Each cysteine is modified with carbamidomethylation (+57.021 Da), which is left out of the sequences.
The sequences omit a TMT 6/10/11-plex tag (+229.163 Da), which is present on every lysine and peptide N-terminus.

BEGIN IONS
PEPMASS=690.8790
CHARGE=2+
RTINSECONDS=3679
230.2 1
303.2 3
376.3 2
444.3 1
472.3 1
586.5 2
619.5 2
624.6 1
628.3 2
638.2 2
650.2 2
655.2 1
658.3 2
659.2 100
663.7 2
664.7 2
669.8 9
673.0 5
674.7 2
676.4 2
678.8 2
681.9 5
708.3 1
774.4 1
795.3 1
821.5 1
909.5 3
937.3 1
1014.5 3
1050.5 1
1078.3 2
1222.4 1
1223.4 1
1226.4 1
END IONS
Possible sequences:
1. AFM(ox)IIQEQR - good
Modified residues: oxidation on M3
Chemical formula: C58[13C]4H102N15[15N]O17S
Error: +0.0 ppm
Cleavages seen: 2 of 8
Protein match: CUB domain-containing protein 1 (CDCP1, Q9H5V8)
Protein positions: 604-612
Taxon: Homo sapiens
Neutral mass: 1379.743 Da
Order not shown by the fragments: A1-I4, I5-E7, Q8-R9
Peak assignments: 303.2 [y2], 673.0 [y5], 681.9 [prec-H2O++], 708.3 [b4], 1078.3 [b7]

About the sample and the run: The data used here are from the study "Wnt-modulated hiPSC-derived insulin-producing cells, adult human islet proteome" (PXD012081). Species sampled: Homo sapiens. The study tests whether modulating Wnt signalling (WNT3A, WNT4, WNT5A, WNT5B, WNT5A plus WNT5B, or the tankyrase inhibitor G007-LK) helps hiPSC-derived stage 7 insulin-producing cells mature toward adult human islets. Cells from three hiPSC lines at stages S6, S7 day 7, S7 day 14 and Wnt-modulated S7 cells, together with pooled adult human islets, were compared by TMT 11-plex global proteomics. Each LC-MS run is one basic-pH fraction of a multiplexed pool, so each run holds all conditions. Sample conditions: run type: fraction series; material: hiPSC-derived pancreatic endocrine cells and adult pancreatic islets (mixed in TMT pool); extract: basic pH reversed-phase peptide fraction. Digested with trypsin. Fragmentation: CID; instrument: Orbitrap Fusion. Expect fragment mass errors of up to 0.5 m/z.